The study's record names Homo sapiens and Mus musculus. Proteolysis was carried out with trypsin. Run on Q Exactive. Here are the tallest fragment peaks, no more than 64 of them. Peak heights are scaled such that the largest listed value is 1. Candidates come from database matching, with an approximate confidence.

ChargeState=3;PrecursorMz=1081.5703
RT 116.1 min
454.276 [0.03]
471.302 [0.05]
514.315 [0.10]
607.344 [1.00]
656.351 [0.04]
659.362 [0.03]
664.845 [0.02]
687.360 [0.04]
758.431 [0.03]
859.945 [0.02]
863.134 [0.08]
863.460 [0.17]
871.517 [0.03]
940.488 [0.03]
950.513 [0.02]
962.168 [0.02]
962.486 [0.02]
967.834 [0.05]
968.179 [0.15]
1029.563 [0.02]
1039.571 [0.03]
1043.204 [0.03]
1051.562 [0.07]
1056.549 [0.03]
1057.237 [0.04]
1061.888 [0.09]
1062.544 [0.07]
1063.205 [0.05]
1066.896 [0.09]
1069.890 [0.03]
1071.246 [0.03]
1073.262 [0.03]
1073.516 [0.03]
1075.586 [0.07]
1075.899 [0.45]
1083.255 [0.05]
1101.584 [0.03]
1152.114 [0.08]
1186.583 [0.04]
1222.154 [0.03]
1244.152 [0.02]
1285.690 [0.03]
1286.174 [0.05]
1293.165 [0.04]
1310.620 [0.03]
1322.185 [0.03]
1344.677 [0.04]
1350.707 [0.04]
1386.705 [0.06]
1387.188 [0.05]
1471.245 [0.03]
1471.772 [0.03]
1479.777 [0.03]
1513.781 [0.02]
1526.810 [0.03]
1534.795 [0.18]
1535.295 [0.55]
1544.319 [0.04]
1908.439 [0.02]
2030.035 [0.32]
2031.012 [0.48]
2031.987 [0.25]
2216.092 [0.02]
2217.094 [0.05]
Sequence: VLENAEGARTTPSVVAFTADGERLVGMPAKR (fairly confident)
Modifications: none
Elemental formula: C139H232N42O45S
Explained intensity: 56%
Bond coverage: 11 of 30
Precursor neutral mass: 3241.689 Da
Marked peaks:
y(4)-NH3 454.276
y(4) 471.302
y(9)²⁺ 514.315
y(11)²⁺ 607.344
y(12)-NH3²⁺ 656.351
y(6) 659.362
y(7) 758.431
y(16)²⁺ 859.945
y(8) 871.517
b(9) 940.488
y(18)-NH3²⁺ 950.513
y(28)³⁺ 967.834
p-NH3³⁺ 1075.899
y(21)²⁺ 1101.584
y(22)²⁺ 1152.114
b(23)²⁺ 1186.583
y(25)-NH3²⁺ 1285.690
b(27)²⁺ 1386.705
b(30)²⁺ 1534.795
b(30)²⁺+i 1535.295
b(20) 2030.035
b(22) 2216.092
b(22)+i 2217.094